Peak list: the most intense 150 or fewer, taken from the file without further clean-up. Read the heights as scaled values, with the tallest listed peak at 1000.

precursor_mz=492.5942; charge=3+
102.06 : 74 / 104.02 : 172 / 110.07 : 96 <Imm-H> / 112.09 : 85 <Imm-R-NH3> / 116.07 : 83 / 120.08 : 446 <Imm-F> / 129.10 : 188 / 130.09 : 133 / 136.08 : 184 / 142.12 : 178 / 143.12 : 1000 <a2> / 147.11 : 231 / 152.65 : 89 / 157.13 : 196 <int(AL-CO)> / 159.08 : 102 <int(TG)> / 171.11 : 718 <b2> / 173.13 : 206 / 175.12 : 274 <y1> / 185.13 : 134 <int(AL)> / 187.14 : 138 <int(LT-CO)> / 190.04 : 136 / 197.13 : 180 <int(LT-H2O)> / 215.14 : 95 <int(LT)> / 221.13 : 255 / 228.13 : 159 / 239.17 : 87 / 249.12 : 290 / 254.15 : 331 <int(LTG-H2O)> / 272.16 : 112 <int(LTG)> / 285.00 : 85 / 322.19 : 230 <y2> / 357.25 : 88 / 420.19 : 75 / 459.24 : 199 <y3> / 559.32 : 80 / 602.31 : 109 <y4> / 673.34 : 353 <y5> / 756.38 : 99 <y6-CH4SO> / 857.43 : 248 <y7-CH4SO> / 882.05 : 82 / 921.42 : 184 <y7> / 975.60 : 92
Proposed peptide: VALTGLTM[+15.9949]AE[+14.0157]HFR
ID confidence: probable, 90%
Mods: oxidation on M8 and methylation on E10
Calculated monoisotopic mass: 1474.7602 Da
Mass error: +0.4 ppm
Bonds covered: 7 of 12
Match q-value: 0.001
From protein: ATP synthase subunit beta (atpD, P37809)
Location: 228-240

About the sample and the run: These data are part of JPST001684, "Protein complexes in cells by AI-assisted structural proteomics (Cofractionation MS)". Species of origin: Bacillus subtilis subsp. subtilis str. 168. Experimental condition: strain: 168. Digestion was done with trypsin. Run on Q Exactive.